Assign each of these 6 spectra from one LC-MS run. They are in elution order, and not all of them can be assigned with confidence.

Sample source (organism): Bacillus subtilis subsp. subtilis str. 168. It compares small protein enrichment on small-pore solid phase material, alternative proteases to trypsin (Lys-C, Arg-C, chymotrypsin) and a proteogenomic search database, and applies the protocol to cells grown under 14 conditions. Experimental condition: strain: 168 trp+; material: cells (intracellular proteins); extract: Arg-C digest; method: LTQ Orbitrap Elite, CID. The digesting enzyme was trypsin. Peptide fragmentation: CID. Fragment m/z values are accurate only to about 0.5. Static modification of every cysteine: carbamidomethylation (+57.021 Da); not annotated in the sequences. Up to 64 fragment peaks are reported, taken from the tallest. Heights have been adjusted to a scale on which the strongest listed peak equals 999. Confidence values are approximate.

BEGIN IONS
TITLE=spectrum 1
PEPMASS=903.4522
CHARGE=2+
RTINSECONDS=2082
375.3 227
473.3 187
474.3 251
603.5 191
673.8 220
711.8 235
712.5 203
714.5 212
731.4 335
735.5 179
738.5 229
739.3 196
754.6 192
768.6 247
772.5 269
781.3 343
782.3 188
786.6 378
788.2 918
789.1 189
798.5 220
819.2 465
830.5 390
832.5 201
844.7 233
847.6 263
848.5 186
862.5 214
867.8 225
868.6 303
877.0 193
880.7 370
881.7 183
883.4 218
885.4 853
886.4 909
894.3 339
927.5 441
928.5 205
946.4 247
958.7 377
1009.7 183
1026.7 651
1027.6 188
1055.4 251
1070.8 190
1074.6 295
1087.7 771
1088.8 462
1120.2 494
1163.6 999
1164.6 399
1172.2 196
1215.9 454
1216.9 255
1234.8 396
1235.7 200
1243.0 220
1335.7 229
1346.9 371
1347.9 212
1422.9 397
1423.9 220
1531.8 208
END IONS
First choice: TEVEMKEQVQEVLDK via the M+1 peak, very strong, 99%
PTMs: none
Calculated mass: 1803.8924 Da
Share of listed intensity explained: 33%
Observed mass: 1804.890 Da (M+1 peak)
Identified fragments: 375.3 y3+ | 474.3 y4+ | 603.5 y5+ | 714.5 y6-NH3+ | 731.4 y6+ | 738.5 y12++ | 772.5 b13++ | 788.2 y13++ | 830.5 y7+ | 847.6 b7+ | 894.3 p-H2O++ | 958.7 y8+ | 1074.6 b9+ | 1087.7 y9+ | 1088.8 y9+ iso1 | 1215.9 y10+ | 1216.9 y10+ iso1 | 1346.9 y11+ | 1347.9 y11+ iso1

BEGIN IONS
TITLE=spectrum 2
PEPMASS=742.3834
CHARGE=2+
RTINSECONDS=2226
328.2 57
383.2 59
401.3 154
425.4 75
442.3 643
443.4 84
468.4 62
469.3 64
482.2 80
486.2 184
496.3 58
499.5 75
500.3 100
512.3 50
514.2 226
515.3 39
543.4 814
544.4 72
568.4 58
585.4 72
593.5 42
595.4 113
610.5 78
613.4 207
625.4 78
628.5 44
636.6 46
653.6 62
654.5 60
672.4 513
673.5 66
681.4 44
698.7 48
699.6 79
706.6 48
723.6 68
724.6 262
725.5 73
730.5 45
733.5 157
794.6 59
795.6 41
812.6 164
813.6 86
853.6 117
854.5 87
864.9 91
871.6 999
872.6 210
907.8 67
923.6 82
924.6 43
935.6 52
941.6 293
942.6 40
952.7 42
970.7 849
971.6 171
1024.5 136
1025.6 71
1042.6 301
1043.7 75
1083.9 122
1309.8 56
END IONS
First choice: LGDDIVQAETPGLR, very strong, 99%
PTMs: none
Calculated mass: 1482.7678 Da
Share of listed intensity explained: 79%
Taxon: Bacillus subtilis
Observed mass: 1482.752 Da
Specificity: one end was not made by the enzyme
Identified fragments: 328.2 y3-NH3+ | 383.2 b4-H2O+ | 401.3 b4+ | 425.4 y4-NH3+ | 442.3 y4+ | 443.4 y4+ iso1 | 486.2 a5+ or y9++ | 496.3 b5-H2O+ | 514.2 b5+ | 515.3 b5+ iso1 | 543.4 y5+ | 544.4 y5+ iso1 | 585.4 a6+ | 595.4 b6-H2O+ | 613.4 b6+ | 672.4 y6+ | 673.5 y6+ iso1 | 723.6 b7-H2O+ | 733.5 p-H2O++ | 794.6 b8-H2O+ | 812.6 b8+ | 813.6 b8+ iso1 | 853.6 y8-H2O+ | 871.6 y8+ | 872.6 y8+ iso1 | 923.6 b9-H2O+ | 941.6 b9+ | 942.6 b9+ iso1 | 970.7 y9+ | 971.6 y9+ iso1 | 1024.5 b10-H2O+ | 1042.6 b10+ | 1043.7 b10+ iso1 | 1083.9 y10+ | 1309.8 b13+

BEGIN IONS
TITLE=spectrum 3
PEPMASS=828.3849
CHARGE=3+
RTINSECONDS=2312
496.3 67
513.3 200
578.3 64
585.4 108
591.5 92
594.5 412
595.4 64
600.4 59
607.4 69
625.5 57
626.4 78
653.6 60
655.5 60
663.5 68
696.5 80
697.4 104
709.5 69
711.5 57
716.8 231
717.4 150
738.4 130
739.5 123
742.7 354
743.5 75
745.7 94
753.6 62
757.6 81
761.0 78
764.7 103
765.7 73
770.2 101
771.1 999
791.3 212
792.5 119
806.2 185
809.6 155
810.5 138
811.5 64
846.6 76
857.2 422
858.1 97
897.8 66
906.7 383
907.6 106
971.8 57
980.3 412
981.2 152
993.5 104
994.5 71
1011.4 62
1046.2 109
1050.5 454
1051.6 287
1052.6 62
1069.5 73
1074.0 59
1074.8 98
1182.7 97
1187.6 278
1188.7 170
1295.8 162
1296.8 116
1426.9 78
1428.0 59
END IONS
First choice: GDYGMFVGKN(deam)IIHGSDSLESAER, very weak, 25%; else GDYGMFVGKNIIHGSDSLESAER via the M+1 peak, very weak, 15%
Observed mass: 2482.133 Da
Identified fragments (first sequence): 496.3 a5+ | 585.4 y11-H2O++ | 591.5 y5+ | 594.5 y11++ | 717.4 b13++ | 770.2 b7+ | 771.1 y21+++ | 791.3 y7+ | 792.5 y7+ iso1 | 809.6 y22+++ or b8-H2O+ | 857.2 y16++ | 906.7 y8+ | 907.6 y8+ iso1 | 980.3 y18++ | 993.5 y9+ | 994.5 y9+ iso1 | 1046.2 y19++ or b20-H2O++ | 1050.5 y10+ | 1051.6 y10+ iso1 | 1074.8 y20++ | 1187.6 y11+ | 1188.7 y11+ iso1

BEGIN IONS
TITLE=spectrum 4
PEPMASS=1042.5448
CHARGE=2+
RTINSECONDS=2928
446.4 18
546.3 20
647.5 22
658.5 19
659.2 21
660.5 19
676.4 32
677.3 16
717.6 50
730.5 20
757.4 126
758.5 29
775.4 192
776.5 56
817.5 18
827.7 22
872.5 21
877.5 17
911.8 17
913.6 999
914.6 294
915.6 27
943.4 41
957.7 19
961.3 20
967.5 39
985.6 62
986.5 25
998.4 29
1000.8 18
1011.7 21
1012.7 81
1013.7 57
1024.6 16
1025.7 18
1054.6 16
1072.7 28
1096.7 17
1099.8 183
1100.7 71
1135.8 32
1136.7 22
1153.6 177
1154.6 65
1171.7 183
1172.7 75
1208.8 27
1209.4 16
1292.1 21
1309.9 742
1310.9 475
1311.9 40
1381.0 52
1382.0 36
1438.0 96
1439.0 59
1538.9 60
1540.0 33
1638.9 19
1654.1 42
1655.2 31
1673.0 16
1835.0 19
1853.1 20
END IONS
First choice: MEAVDTGAPISVPVGDVTLGR, very strong, 99%
PTMs: none
Calculated mass: 2083.0620 Da
Share of listed intensity explained: 89%
Taxon: Bacillus subtilis
Observed mass: 2083.075 Da
Specificity: one end was not made by the enzyme
Identified fragments: 446.4 y4+ | 546.3 b5+ | 647.5 b6+ | 660.5 y6+ | 676.4 a7+ | 717.6 y7+ | 757.4 b8-H2O+ | 758.5 b8-H2O+ iso1 | 775.4 b8+ | 776.5 b8+ iso1 | 827.7 y17++ | 872.5 b9+ | 913.6 y9+ | 914.6 y9+ iso1 | 967.5 b10-H2O+ | 985.6 b10+ | 986.5 b10+ iso1 | 1012.7 y10+ | 1013.7 y10+ iso1 | 1054.6 b11-H2O+ | 1072.7 b11+ | 1099.8 y11+ | 1100.7 y11+ iso1 | 1153.6 b12-H2O+ | 1154.6 b12-H2O+ iso1 | 1171.7 b12+ | 1172.7 b12+ iso1 | 1309.9 y13+ | 1310.9 y13+ iso1 | 1381.0 y14+ | 1382.0 y14+ iso1 | 1438.0 y15+ | 1439.0 y15+ iso1 | 1538.9 y16+ | 1638.9 b17+ | 1654.1 y17+ | 1655.2 y17+ iso1 | 1835.0 b19-H2O+ | 1853.1 b19+

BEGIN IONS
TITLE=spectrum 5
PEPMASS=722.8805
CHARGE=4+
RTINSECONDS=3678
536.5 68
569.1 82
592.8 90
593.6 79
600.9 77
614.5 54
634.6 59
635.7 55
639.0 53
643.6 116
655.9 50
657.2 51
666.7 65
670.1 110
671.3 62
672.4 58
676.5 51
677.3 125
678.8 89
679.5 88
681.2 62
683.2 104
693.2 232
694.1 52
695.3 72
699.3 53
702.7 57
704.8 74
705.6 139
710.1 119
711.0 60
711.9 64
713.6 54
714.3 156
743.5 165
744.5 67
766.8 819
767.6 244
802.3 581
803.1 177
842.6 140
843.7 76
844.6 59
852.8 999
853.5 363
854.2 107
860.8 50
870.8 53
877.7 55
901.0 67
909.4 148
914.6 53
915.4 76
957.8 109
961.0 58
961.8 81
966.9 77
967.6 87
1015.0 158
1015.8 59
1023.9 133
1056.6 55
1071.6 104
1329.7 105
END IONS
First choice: KMLADLAVNDLTAFN(deam)QLADAAKAQLNK, very weak, 30%; else KMLADLAVNDLTAFNQLADAAKAQLN(deam)K, very weak, 25%; else KMLADLAVNDLTAFNQLADAAKAQ(deam)LNK, very weak, 20%; else KMLADLAVNDLTAFNQ(deam)LADAAKAQLNK, very weak, 10%
Taxon: Bacillus subtilis
Observed mass: 2887.493 Da
Identified fragments (first sequence): 569.1 y16+++ | 592.8 b11++ | 643.6 b12++ | 670.1 b13-H2O++ | 678.8 b13++ | 683.2 y19+++ | 743.5 b7+ | 744.5 b7+ iso1 | 766.8 y14++ | 802.3 y15++ | 842.6 b8+ | 852.8 y16++ | 1023.9 b19++ or y19++ | 1071.6 b10+

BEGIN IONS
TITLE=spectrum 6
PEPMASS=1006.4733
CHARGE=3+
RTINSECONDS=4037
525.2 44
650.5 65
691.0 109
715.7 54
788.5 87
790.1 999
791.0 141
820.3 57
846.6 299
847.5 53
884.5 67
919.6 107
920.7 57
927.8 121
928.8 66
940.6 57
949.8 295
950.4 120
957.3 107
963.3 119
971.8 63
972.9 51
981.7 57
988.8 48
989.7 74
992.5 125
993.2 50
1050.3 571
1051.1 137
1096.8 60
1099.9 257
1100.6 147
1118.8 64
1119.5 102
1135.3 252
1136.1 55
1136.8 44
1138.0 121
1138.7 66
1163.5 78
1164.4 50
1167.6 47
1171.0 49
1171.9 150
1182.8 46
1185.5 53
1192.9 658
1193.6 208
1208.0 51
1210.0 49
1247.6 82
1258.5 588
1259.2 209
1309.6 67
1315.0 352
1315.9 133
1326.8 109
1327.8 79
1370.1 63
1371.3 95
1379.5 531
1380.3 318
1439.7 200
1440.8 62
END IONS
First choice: IFELMDAVDEYIPTPERDTEKPFMM, very strong, 99%
PTMs: none
Calculated mass: 3016.3908 Da
Share of listed intensity explained: 57%
Taxon: Bacillus subtilis
Observed mass: 3016.398 Da
Specificity: one end was not made by the enzyme
Identified fragments: 525.2 y4+ | 691.0 y11++ | 790.1 y13++ | 820.3 b7+ | 846.6 y14++ | 992.5 y16++ | 1050.3 y17++ | 1099.9 y18++ | 1118.8 b19++ | 1135.3 y19++ | 1163.5 b10+ | 1164.4 b10+ iso1 | 1192.9 y20++ | 1247.6 b21++ | 1258.5 y21++ | 1315.0 y22++ | 1326.8 b11+ | 1327.8 b11+ iso1 | 1379.5 y23++ | 1439.7 b12+ | 1440.8 b12+ iso1